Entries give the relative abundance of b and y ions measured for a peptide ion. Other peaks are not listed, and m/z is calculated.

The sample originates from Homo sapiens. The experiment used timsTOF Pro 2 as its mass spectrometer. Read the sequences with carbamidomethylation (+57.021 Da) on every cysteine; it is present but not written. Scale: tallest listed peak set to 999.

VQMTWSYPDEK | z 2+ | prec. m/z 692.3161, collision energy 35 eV
228.134; 452 "b2"
276.155; 297 "y2"
460.222; 761 "b4"
488.235; 999 "y4"
651.298; 773 "y5"
733.334; 119 "b6"
738.330; 785 "y6"
924.410; 559 "y7"
1025.457; 119 "y8"
1156.498; 428 "y9"

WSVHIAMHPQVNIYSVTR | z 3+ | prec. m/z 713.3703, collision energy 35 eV
274.119; 268 "b2"
276.167; 330 "y2"
373.187; 234 "b3"
462.267; 416 "y4"
481.737; 440 "b8^2"
510.246; 435 "b4"
530.263; 201 "b9^2"
540.296; 296 "y9^2"
588.822; 999 "y10^2"
594.293; 239 "b10^2"
623.330; 359 "b5"
625.330; 511 "y5"
643.827; 464 "b11^2"
657.352; 736 "y11^2"
694.367; 330 "b6"
700.848; 110 "b12^2"
722.872; 129 "y12^2"
738.414; 196 "y6"
757.390; 258 "b13^2"
758.390; 124 "y13^2"
814.932; 922 "y14^2"
825.408; 120 "b7"
852.457; 277 "y7"
883.462; 53 "y15^2"
932.996; 392 "y16^2"
951.526; 277 "y8"
962.466; 253 "b8"
976.512; 363 "y17^2"
1079.584; 272 "y9"
1176.637; 363 "y10"
1187.578; 115 "b10"
1313.696; 53 "y11"
1444.737; 249 "y12"
1515.774; 120 "y13"
1628.858; 139 "y14"

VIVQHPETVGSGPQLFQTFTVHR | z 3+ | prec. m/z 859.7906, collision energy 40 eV
312.178; 999 "y2"
312.228; 620 "b3"
380.709; 287 "y6^2"
411.246; 278 "y3"
440.287; 481 "b4"
502.282; 351 "b9^2"
512.294; 675 "y4"
518.272; 213 "y8^2"
574.309; 675 "b11^2"
574.814; 731 "y9^2"
577.346; 601 "b5"
602.820; 351 "b12^2"
651.346; 472 "b13^2"
659.362; 416 "y5"
687.370; 712 "y11^2"
715.375; 231 "b14^2"
715.881; 407 "y12^2"
760.410; 796 "y6"
771.917; 102 "b15^2"
803.441; 231 "b7"
845.452; 259 "b16^2"
887.965; 120 "y16^2"
888.469; 518 "y7"
904.489; 472 "b8"
1001.013; 185 "y18^2"
1003.557; 527 "b9"
1035.537; 426 "y8"
1060.579; 92 "b10"
1069.542; 416 "y19^2"
1147.611; 453 "b11"
1148.621; 305 "y9"
1183.106; 296 "y21^2"
1202.126; 416 "b22^2"
1204.632; 194 "b12"
1276.680; 370 "y10"
1373.732; 102 "y11"
1429.743; 213 "b14"
1430.754; 351 "y12"
1517.786; 120 "y13"
1542.828; 194 "b15"

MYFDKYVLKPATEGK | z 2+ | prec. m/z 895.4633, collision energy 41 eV
295.111; 309 "b2"
333.177; 262 "y3"
434.225; 547 "y4"
442.180; 606 "b3"
505.262; 321 "y5"
557.206; 309 "b4"
602.314; 939 "y6"
685.301; 571 "b5"
730.409; 666 "y7"
843.493; 476 "y8"
848.365; 238 "b6"
942.562; 939 "y9"
947.433; 619 "b7"
1060.517; 119 "b8"
1105.625; 999 "y10"
1188.612; 357 "b9"
1233.720; 143 "y11"
1495.816; 583 "y13"
1586.792; 321 "b13"

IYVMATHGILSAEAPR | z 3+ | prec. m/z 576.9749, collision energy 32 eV
277.155; 707 "b2"
343.209; 696 "y3"
472.251; 146 "y4"
525.788; 674 "y10^2"
543.289; 887 "y5"
576.312; 180 "y11^2"
611.831; 999 "y12^2"
630.321; 954 "y6"
677.351; 797 "y13^2"
679.348; 112 "b6"
726.885; 460 "y14^2"
743.405; 819 "y7"
808.417; 337 "y15^2"
856.489; 247 "y8"
873.429; 370 "b8"
913.510; 752 "y9"
986.513; 236 "b9"
1050.569; 853 "y10"
1151.617; 606 "y11"
1222.654; 662 "y12"
1353.694; 449 "y13"

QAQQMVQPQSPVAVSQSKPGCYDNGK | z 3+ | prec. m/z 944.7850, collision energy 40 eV
328.162; 526 "b3"
456.220; 999 "b4"
587.261; 355 "b5"
670.799; 697 "y12^2"
686.329; 552 "b6"
720.333; 592 "y13^2"
814.388; 460 "b7"
910.372; 289 "y8"
1009.984; 802 "y19^2"
1010.518; 197 "b19^2"
1074.013; 302 "y20^2"
1123.547; 592 "y21^2"
1125.499; 460 "y10"
1189.067; 500 "y22^2"
1340.590; 263 "y12"